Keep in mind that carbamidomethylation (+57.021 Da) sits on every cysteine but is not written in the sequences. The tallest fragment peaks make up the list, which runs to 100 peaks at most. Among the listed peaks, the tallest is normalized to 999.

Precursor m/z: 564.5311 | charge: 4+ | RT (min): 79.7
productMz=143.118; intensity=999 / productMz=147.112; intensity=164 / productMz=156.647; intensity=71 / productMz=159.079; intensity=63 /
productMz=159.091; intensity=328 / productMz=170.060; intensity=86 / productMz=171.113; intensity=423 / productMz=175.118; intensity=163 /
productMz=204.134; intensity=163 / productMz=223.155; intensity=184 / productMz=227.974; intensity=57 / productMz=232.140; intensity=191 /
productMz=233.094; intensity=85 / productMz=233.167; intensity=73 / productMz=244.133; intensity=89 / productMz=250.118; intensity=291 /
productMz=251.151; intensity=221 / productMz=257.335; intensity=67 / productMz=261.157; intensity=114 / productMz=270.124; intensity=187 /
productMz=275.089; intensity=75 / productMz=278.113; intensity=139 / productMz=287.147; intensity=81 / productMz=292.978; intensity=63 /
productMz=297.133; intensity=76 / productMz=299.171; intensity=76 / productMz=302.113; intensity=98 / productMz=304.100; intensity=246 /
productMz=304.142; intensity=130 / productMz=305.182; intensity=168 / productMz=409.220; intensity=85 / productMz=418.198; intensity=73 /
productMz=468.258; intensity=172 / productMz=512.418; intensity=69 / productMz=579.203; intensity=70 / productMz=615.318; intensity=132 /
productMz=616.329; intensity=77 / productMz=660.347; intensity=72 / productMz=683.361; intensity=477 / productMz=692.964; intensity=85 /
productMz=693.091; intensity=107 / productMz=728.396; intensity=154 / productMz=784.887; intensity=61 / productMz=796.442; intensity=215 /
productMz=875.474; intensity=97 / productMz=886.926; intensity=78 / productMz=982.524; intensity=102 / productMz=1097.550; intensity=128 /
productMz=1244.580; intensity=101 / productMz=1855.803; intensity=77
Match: AVQWGEDGRPFHFLFYTGK (confidence 90%)
Precursor error: -0.3 ppm
Backbone bonds with an ion: 8 of 18
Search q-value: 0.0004
Order not fixed by the main ion series: A1-V2, W4-H12, F15-Y16
Peak identities:
147.112 y1
204.134 y2
305.182 y3
615.318 y5
728.396 y6
875.474 y7
171.113 b2
299.171 b3
143.118 a2
159.091 W immonium
Probable co-eluting peptide: VANYFDWISQHVGR (3+), giving y1 175.118, y2 232.140, y6 683.361, y7 796.442, y8 982.524, y9 1097.550

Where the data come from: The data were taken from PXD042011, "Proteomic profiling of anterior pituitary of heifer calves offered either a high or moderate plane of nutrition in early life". The sample was taken from Bos taurus. Sample conditions: material: anterior pituitary; time: 21 weeks of age. The peptides result from digestion with trypsin. Fragmentation was carried out by HCD, with Q Exactive HF as the instrument.